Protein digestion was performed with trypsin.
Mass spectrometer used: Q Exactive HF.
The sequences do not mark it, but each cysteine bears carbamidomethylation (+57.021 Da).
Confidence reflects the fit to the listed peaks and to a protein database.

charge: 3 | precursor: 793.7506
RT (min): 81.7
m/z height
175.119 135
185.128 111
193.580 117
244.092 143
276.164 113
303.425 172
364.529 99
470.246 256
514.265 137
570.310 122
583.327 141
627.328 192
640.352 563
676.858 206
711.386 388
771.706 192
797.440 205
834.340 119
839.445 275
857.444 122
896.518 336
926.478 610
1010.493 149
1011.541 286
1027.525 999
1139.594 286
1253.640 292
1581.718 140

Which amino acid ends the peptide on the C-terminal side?
Arginine, written R.

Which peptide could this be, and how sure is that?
{"IADLREVVDQNVTSQAGIGHTR": 0.99}

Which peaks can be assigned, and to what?
y1+: 175.119
b2+: 185.128
internal DQ: 244.092
y2+: 276.164
y4+: 470.246
y10++: 514.265
b10++: 570.310
y5+: 583.327
b11++: 627.328
y6+: 640.352
b12++: 676.858
y7+: 711.386
b7+: 797.440
y8+: 839.445
b8+: 896.518
y9+: 926.478
y10-NH3+: 1010.493
b9+: 1011.541
y10+: 1027.525
b10+: 1139.594
b11+: 1253.640

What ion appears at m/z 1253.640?
The signal at m/z 1253.640 is annotated b11+: the first 11 residues (IADLREVVDQN), charge 1+.